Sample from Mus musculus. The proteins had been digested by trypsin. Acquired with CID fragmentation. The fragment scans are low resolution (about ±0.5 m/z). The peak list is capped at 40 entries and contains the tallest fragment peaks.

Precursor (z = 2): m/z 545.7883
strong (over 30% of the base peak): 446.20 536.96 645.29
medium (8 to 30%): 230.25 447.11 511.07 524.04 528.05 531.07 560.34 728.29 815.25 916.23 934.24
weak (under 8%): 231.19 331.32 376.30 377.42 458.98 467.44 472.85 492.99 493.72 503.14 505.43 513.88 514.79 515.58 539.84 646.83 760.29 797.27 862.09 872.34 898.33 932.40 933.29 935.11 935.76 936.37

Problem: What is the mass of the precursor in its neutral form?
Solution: Applying (m/z − 1.00728) × 2 yields 1089.562 Da.

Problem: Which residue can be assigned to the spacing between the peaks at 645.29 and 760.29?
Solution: Observed 115.00, residue mass 115.03, matched to aspartate (D).

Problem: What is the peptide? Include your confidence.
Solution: [TMT6plex]-TDGGPASTR
Est. probability: 0.98

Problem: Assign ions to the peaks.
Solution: 531.07 y5, 645.29 y7, 760.29 y8, 331.32 b1, 446.20 b2, 503.14 b3, 560.34 b4, 728.29 b6, 815.25 b7, 916.23 b8, 797.27 b7-H2O, 898.33 b8-H2O, 536.96 parent-H2O^2+, 447.11 b2 13C